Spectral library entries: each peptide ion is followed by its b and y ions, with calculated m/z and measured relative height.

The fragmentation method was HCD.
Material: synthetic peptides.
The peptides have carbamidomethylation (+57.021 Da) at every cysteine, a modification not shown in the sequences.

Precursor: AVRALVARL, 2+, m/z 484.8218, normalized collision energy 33
132.102 12 y1
171.113 25 b2
327.214 25 b3
359.240 12 y3
419.275 62 b8++
458.309 38 y4
511.335 38 b5
571.393 38 y5
610.404 75 b6
642.430 100 y6
681.441 62 b7

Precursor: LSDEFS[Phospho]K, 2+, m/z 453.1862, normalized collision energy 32
147.113 100 y1
201.123 69 b2
314.111 12 y2
705.249 22 y5
792.281 55 y6

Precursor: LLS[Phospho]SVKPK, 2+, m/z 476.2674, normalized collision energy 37
147.113 21 y1
227.175 30 b2
244.166 100 y2
372.261 46 y3
394.174 4 b3
471.329 10 y4
558.361 20 y5
725.359 19 y6
838.443 2 y7

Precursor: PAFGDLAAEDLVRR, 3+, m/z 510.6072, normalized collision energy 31
169.097 24 b2
175.119 6 y1
272.190 5 y4++
316.166 2 b3
329.703 2 y5++
429.743 2 y7++
465.262 4 y8++
488.214 2 b5
521.804 22 y9++
543.373 5 y4
579.317 6 y10++
607.828 32 y11++
658.399 2 y5
681.362 100 y12++
716.881 74 y13++
858.479 1 y7

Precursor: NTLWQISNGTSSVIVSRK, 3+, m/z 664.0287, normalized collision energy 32
147.113 13 y1
216.098 100 b2
301.703 3 y5++
303.214 4 y2
329.182 57 b3
390.246 33 y3
394.753 2 y7++
438.269 3 y8++
489.314 47 y4
515.261 25 b4
517.304 15 y10++
574.325 11 y11++
602.398 60 y5
617.841 64 y12++
643.320 9 b5
674.383 77 y13++
701.467 21 y6
738.412 77 y14++
788.499 23 y7
831.452 93 y15++
875.531 34 y8
887.994 32 y16++
976.579 11 y9
1033.600 24 y10
1147.643 14 y11
1234.675 47 y12
1347.759 20 y13